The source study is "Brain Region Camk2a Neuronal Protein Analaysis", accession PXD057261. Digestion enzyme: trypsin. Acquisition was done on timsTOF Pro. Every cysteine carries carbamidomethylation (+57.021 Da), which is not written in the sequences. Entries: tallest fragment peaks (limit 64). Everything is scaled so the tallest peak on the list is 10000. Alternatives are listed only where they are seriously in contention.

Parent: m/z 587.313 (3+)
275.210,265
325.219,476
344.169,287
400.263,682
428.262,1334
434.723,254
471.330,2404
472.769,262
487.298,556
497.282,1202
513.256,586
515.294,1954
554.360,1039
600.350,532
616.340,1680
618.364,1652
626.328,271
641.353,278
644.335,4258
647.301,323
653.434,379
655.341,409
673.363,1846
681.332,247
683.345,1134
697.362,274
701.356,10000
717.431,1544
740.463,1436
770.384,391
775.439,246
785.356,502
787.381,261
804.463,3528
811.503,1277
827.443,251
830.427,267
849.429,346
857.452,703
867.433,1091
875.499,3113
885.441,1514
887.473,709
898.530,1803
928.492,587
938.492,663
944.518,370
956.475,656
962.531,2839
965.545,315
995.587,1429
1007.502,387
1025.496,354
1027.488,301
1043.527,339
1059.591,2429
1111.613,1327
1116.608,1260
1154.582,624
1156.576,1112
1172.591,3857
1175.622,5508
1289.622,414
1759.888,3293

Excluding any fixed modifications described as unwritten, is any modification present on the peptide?
Yes, it bears oxidation on M13.

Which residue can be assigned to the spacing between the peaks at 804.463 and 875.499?
The two peaks differ by 71.036; this matches alanine (A), residue mass 71.037.

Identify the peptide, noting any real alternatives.
RATVSEGPSASVM(ox)PVKK
Probability: 90%
Other candidates: n/a

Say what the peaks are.
b7 at 701.356, b6 at 644.335, y7 at 804.463, y8 at 875.499, y9 at 962.531, y10 at 1059.591, y4 at 471.330, b5 at 515.294, a7 at 673.363, y9-CH4SO at 898.530, a6 at 616.340, y5 at 618.364, y6 at 717.431, b9 at 885.441, y7-CH4SO at 740.463, y10-CH4SO at 995.587, b4 at 428.262, y8-CH4SO at 811.503, y11 at 1116.608, b5-H2O at 497.282, b7-H2O at 683.345, b9-H2O at 867.433, a9 at 857.452, b10 at 956.475, b11-H2O(2+) at 513.256, a5 at 487.298, b13 at 1289.622, y6-CH4SO at 653.434, y9-H2O at 944.518, b11-H2O at 1025.496, b6-H2O at 626.328, y2 at 275.210, y9-H2O(2+) at 472.769

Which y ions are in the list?
y2, y4, y5, y6, y7, y8, y9, y10 and y11.

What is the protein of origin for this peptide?
Phosphatidylinositol 4-phosphate 5-kinase type-1 alpha (Pip5k1a, P70182), residues 32 to 48.

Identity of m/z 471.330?
The ion at m/z 471.330 is y4, corresponding to the last 4 residues (PVKK), charge 1+.